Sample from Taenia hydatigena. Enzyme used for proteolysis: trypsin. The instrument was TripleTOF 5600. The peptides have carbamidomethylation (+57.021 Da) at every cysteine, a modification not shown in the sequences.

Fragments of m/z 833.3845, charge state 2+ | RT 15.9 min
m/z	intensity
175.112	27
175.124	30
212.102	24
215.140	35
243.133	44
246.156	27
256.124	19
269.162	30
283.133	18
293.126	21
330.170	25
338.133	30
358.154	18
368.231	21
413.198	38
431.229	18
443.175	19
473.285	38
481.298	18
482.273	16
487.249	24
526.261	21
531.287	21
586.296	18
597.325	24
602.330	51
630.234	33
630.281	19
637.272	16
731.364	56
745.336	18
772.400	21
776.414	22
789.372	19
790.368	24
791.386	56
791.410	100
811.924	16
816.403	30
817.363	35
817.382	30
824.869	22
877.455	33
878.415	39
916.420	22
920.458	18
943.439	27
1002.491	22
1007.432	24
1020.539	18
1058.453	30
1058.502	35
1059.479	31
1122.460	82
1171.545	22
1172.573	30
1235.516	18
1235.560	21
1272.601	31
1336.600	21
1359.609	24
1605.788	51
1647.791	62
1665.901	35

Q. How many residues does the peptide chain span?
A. It has 14 residues.

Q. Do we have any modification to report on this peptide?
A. Yes. Reportable: oxidation on M8.

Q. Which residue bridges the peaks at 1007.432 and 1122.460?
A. The interval measures 115.028 and matches aspartate (D), residue mass 115.027.

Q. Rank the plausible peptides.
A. {"LESTLDEM(+15.99)EENLAR": 0.99}

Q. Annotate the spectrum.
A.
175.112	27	?
175.124	30	?
212.102	24	?
215.140	35	a2+
243.133	44	b2+
246.156	27	y2+
256.124	19	?
269.162	30	?
283.133	18	?
293.126	21	?
330.170	25	b3+
338.133	30	?
358.154	18	?
368.231	21	?
413.198	38	b4-H2O+
431.229	18	?
443.175	19	?
473.285	38	y4+
481.298	18	?
482.273	16	?
487.249	24	?
526.261	21	?
531.287	21	?
586.296	18	?
597.325	24	?
602.330	51	y5+
630.234	33	?
630.281	19	?
637.272	16	?
731.364	56	y6+
745.336	18	?
772.400	21	?
776.414	22	?
789.372	19	?
790.368	24	?
791.386	56	?
791.410	100	?
811.924	16	?
816.403	30	?
817.363	35	?
817.382	30	?
824.869	22	precursor-NH3++
877.455	33	?
878.415	39	y7+
916.420	22	?
920.458	18	?
943.439	27	?
1002.491	22	?
1007.432	24	y8+
1020.539	18	?
1058.453	30	?
1058.502	35	?
1059.479	31	?
1122.460	82	y9+
1171.545	22	?
1172.573	30	?
1235.516	18	?
1235.560	21	y10+
1272.601	31	y11-CH4SO+
1336.600	21	y11+
1359.609	24	?
1605.788	51	?
1647.791	62	?
1665.901	35	?

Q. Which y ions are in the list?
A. y2, y4, y5, y6, y7, y8, y9, y10 and y11.

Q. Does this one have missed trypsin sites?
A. Zero.